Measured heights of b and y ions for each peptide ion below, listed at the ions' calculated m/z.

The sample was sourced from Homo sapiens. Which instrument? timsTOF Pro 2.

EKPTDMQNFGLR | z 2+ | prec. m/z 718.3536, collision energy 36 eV
345.224[38] "y3"
456.245[61] "b4"
571.272[100] "b5"
734.394[61] "y6"
865.435[68] "y7"
944.414[94] "b8"
980.462[56] "y8"
1081.510[98] "y9"
1091.483[43] "b9"
1178.562[65] "y10"

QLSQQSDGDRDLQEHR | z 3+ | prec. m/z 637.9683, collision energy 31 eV
563.273[96] "y9^2"
664.303[40] "y11^2"
682.363[54] "y5"
728.332[100] "y12^2"
797.390[51] "y6"
835.878[77] "y14^2"

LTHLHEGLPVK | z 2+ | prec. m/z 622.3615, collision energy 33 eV
246.181[100] "y2"
352.198[84] "b3"
465.282[59] "b4"
513.340[19] "y5"
731.383[70] "b6"
779.441[41] "y7"
788.405[47] "b7"
892.525[54] "y8"
901.489[65] "b8"

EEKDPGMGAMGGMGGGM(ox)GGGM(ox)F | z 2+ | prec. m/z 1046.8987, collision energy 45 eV
370.143[100] "y3"
484.186[74] "y5"
502.214[64] "b4"
688.243[49] "y7"
745.264[53] "y8"
787.329[36] "b7"
802.286[57] "y9"
933.326[55] "y10"
1046.428[58] "b10"
1047.369[91] "y12"
1249.447[80] "y14"
1291.512[61] "b13"

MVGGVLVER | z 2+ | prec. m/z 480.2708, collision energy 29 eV
231.116[11] "b2"
288.138[9] "b3"
304.162[13] "y2"
345.159[11] "b4"
403.230[15] "y3"
516.314[22] "y4"
615.382[12] "y5"
672.404[20] "y6"
729.425[100] "y7"
828.494[17] "y8"

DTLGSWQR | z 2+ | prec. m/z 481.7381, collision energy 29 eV
489.257[68] "y3"
576.289[100] "y4"
633.310[71] "y5"
660.299[45] "b6"
746.394[19] "y6"

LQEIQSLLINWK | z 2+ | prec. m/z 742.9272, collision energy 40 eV
371.193[100] "b3"
447.235[43] "y3"
560.319[97] "y4"
612.335[24] "b5"
673.403[57] "y5"
699.367[27] "b6"
786.487[37] "y6"
812.451[52] "b7"
873.519[98] "y7"
925.535[33] "b8"
1001.578[44] "y8"
1038.619[28] "b9"
1114.662[47] "y9"
1243.704[97] "y10"

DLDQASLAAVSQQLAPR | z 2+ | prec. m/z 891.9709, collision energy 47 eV
229.118[12] "b2"
272.172[36] "y2"
344.145[52] "b3"
456.293[30] "y4"
472.204[42] "b4"
543.241[62] "b5"
584.352[50] "y5"
630.273[46] "b6"
712.410[40] "y6"
743.357[54] "b7"
799.442[68] "y7"
814.394[46] "b8"
885.431[28] "b9"
898.510[36] "y8"
969.548[100] "y9"
984.500[18] "b10"
1040.585[40] "y10"
1153.669[12] "y11"
1240.701[62] "y12"
1311.738[41] "y13"
1327.649[4] "b13"
1440.733[21] "b14"

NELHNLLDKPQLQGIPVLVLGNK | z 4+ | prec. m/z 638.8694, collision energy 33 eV
261.156[60] "y2"
318.177[32] "y3"
420.271[100] "y8^2"
431.261[65] "y4"
494.236[61] "b4"
530.330[48] "y5"
608.279[42] "b5"
643.414[76] "y6"
721.363[40] "b6"
742.482[53] "y7"
772.415[60] "b13^2"
800.926[65] "b14^2"
834.447[52] "b7"
839.535[80] "y8"
857.468[53] "b15^2"
860.012[82] "y16^2"
949.474[37] "b8"
1009.640[62] "y10"
1061.605[59] "b19^2"
1077.569[53] "b9"
1146.657[33] "b21^2"

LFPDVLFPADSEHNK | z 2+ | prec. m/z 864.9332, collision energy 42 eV
473.239[100] "b4"
614.289[98] "y5"
897.406[62] "y8"
1044.474[71] "y9"
1157.559[58] "y10"

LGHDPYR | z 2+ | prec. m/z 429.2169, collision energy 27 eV
308.172[42] "b3"
338.182[14] "y2"
423.199[40] "b4"
435.235[100] "y3"
550.262[75] "y4"
687.321[44] "y5"
744.342[48] "y6"

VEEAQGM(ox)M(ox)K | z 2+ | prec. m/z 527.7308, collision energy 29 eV
358.161[64] "b3"
498.205[100] "y4"
614.278[43] "b6"
626.264[45] "y5"
697.301[65] "y6"
826.343[44] "y7"
955.386[26] "y8"